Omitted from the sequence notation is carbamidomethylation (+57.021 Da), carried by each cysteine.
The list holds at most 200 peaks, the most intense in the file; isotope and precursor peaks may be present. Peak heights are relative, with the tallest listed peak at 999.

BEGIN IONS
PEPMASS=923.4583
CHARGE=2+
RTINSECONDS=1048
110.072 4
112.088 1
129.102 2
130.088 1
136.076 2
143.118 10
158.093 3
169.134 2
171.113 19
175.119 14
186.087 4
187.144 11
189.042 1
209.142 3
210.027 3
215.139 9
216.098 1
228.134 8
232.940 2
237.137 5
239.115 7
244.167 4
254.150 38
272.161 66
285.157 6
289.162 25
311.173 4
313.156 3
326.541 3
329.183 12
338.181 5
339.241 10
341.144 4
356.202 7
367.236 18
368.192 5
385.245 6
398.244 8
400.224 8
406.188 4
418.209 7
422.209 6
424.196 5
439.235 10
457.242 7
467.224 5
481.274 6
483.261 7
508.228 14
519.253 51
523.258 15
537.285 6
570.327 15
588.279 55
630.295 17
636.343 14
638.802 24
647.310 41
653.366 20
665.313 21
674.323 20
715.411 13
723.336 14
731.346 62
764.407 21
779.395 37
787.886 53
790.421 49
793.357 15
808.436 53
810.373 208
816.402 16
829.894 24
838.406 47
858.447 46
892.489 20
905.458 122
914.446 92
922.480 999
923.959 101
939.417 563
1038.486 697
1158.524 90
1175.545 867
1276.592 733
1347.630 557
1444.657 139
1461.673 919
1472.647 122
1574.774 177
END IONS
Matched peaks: [(175.119, "y1 +R"), (289.162, "y2 +N"), (418.209, "y3 +E"), (519.253, "y4 +T"), (647.310, "y5 +Q"), (810.373, "y6 +Y"), (939.417, "y7 +E"), (1038.486, "y8 +V"), (1175.545, "y9 +H"), (588.279, "y9++"), (1276.592, "y10 +T"), (638.802, "y10++"), (1347.630, "y11 +A"), (674.323, "y11++"), (1461.673, "y12 +N"), (731.346, "y12++"), (787.886, "y13++ +I"), (838.406, "y14++ +T"), (171.113, "b2 +GI"), (272.161, "b3 +T"), (385.245, "b4 +I"), (570.327, "b6 +NA"), (808.436, "b8 +TH"), (158.093, "y1-NH3"), (1158.524, "y9-NH3"), (665.313, "y11-H2O++"), (1444.657, "y12-NH3"), (829.894, "y14-NH3++"), (254.150, "b3-H2O"), (367.236, "b4-H2O"), (481.274, "b5-H2O"), (653.366, "b7-H2O"), (790.421, "b8-H2O"), (143.118, "a2"), (244.167, "a3"), (914.446, "prec-H2O++"), (186.087, "int. NA"), (187.144, "int. IT-CO"), (209.142, "int. HV-CO"), (215.139, "int. IT"), (228.134, "int. IN"), (237.137, "int. HV"), (239.115, "int. TH"), (311.173, "int. TIN-H2O"), (329.183, "int. TIN"), (338.181, "int. THV"), (424.196, "int. NATH"), (467.224, "int. THVE"), (110.072, "immonium H"), (112.088, "immonium R-NH3"), (136.076, "immonium Y")]
ID: GITINATHVEYQTENR - near certain
PTMs: none
Intensity explained: 75%
Protein match: Elongation factor Tu (PPAR00522_LOCUS2079, A0A7S0UPJ5)
Location: 91-106
Residues the ladder does not order: G1-I2

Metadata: The sample analysed here came from Polytomella sp. SAG 198.80. The protease used was trypsin. Instrument | Q Exactive HF.